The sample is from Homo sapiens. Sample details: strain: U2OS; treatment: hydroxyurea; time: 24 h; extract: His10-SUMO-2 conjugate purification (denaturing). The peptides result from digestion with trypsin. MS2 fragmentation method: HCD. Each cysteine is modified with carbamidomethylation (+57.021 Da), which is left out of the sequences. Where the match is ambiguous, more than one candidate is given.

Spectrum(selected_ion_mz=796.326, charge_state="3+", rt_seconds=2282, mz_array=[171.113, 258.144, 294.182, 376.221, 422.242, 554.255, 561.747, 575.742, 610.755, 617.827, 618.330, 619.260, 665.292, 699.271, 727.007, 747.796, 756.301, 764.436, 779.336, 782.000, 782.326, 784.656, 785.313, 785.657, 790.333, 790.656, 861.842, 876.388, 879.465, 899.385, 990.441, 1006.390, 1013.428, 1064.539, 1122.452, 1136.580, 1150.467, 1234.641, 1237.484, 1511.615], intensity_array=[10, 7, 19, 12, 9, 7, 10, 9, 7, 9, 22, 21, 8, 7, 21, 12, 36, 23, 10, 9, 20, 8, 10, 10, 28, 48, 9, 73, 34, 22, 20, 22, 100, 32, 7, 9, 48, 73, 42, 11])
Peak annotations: 376.22 is y3; 665.29 is y5; 779.34 is y6; 876.39 is y7; 990.44 is y8; 1237.48 is y10; 899.39 is b7; 1013.43 is b8; 1150.47 is b9; 575.74 is b9²⁺; 619.26 is b10²⁺; 699.27 is b11²⁺; 1511.62 is b12; 756.30 is b12²⁺; 861.84 is b14²⁺; 1006.39 is b16²⁺; 258.14 is y2-NH3; 610.76 is b10-NH3²⁺; 747.80 is b12-NH3²⁺; 790.33 is prec-H2O³⁺; 790.66 is prec-NH3³⁺
Ranking:
- [Carbamyl]-GNYSRFMNHSCNPNCETQK (confidence 90%)
Protein match: Histone-lysine N-methyltransferase NSD3 (NSD3, Q9BZ95)
Residues whose order the peaks leave open: G1-M7, C15-E16, T17-K19